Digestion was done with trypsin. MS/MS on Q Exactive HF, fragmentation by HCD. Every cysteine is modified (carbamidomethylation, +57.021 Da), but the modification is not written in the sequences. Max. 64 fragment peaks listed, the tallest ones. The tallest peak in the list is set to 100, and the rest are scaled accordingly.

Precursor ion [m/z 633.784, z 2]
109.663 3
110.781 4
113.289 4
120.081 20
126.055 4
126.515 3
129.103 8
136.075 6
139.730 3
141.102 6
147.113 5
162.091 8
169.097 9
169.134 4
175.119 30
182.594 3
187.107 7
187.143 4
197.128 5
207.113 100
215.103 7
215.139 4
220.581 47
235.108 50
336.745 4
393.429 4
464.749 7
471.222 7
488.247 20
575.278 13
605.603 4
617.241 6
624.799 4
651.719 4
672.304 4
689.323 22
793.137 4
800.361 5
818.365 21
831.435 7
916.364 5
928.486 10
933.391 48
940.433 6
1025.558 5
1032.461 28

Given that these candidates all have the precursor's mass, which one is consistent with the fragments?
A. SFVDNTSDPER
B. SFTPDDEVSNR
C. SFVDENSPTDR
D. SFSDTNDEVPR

Choice C (SFVDENSPTDR). b and y ions matched to peaks: 5 for A, 3 for B, 8 for C and 3 for D.

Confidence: 99%
What each peak is:
175.119 → y1 +R
488.247 → y4 +PTD
575.278 → y5 +S
689.323 → y6 +N
818.365 → y7 +E
933.391 → y8 +D
1032.461 → y9 +V
235.108 → b2 +SF
471.222 → y4-NH3
800.361 → y7-H2O
916.364 → y8-NH3
207.113 → a2
187.107 → internal VD-CO
215.103 → internal VD
120.081 → immonium F